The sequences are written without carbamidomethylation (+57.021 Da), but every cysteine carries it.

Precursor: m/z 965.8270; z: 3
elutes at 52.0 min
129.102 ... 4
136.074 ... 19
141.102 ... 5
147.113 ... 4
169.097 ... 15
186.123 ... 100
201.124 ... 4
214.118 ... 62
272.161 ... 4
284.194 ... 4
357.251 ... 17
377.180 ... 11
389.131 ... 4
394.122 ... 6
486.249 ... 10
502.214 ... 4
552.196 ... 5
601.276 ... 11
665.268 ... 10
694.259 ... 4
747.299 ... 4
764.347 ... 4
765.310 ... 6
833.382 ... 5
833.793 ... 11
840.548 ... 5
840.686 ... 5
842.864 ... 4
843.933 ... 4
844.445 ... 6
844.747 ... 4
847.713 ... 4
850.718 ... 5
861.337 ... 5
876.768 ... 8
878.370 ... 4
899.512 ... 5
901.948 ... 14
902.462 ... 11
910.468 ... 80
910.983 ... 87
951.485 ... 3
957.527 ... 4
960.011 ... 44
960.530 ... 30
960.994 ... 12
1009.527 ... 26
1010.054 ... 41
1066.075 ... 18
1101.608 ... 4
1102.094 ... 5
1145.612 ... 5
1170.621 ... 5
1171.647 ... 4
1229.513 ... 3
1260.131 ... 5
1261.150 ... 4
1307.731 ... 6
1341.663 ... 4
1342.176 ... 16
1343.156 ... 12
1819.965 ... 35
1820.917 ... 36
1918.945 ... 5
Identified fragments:
mz,ion
147.113,y1
357.251,y3
844.445,y8
957.527,y9
1307.731,y12
1819.965,y17
910.468,y17++
960.011,y18++
1009.527,y19++
1066.075,y20++
1101.608,y21++
1260.131,y24++
1341.663,y25++
214.118,b2
377.180,b3
694.259,b6
765.310,b7
129.102,y1-H2O
901.948,y17-NH3++
951.485,y18-NH3++
747.299,b7-H2O
186.123,a2
141.102,int. PA-CO
169.097,int. PA
272.161,int. SAI
284.194,int. AIV
389.131,int. DDSA
394.122,int. YDD
136.074,immonium Y
Likeliest peptide: NVYDDSAIVVPAGTWHNVINTGNTPLK, probability 0.90
PTMs: none
Molecular formula: C129H199N35O41
Matched intensity: 57%
Backbone bonds with an ion: 12 of 26
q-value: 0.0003
Order not fixed by the main ion series: N1-V2, D4-S6, P11-W15, H16-V18, N20-T24, P25-L26

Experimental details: The specimen is from Bacillus subtilis. The study compares the proteome of Bacillus subtilis grown in two biofilm modes, pellicle biofilm and swarming, and the bacterial response to cerium oxide and SiO2 nanoparticles at high and low concentrations in each mode. Shotgun proteomics was used to find differences linked to growth mode, such as sporulation, and to nanoparticle exposure, such as iron homeostasis. Sample conditions: strain: NCIB3610. enzyme=trypsin. The spectra were recorded on Q Exactive.